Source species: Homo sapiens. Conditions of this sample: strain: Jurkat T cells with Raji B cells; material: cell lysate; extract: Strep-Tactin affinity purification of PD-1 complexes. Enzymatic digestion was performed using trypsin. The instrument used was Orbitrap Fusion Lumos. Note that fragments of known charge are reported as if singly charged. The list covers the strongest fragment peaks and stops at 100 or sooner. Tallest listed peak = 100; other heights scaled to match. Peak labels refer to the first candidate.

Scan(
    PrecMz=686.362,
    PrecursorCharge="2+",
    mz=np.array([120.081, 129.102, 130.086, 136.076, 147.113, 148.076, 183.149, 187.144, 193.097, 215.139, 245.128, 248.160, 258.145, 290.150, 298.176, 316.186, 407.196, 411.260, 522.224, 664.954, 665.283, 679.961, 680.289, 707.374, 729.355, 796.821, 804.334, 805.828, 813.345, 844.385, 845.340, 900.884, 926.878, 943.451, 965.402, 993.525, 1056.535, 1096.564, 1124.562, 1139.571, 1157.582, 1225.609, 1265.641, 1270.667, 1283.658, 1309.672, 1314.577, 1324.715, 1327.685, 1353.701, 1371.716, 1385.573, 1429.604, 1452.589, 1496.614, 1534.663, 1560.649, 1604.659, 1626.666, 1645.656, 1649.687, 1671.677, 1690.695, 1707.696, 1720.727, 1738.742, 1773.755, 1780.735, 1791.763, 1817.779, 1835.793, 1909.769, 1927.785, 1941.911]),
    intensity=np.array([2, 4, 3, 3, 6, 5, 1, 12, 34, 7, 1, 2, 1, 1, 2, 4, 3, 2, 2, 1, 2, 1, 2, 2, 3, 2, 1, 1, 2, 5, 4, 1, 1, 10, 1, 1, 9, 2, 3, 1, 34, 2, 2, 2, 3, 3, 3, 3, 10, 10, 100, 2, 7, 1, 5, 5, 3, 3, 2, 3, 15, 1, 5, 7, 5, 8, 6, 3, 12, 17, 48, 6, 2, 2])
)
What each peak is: 147.113: y1 +K, 248.160: y2 +T, 707.374: y7, 844.385: y8 +D(+21.98), 943.451: y9 +V, 1056.535: y10 +L, 1157.582: y11 +T, 1270.667: y12 +L, 215.139: b2 +TL, 316.186: b3 +T, 993.525: b10, 1124.562: b11 +M, 1225.609: b12 +T, 129.102: y1-H2O, 130.086: y1-NH3, 1139.571: y11-H2O, 298.176: b3-H2O, 411.260: b4-H2O, 187.144: a2, 1096.564: a11, 1371.716: precursor
Assignment: TLTLVDTGIGMTK with a sodium ion in place of a proton (+21.982 Da); the site is not settled, 0.65; TLTIVDTGIGMTK plus a sodium ion in place of a proton (+21.982 Da), site not determined, 0.25
Measured neutral mass: 1370.709 Da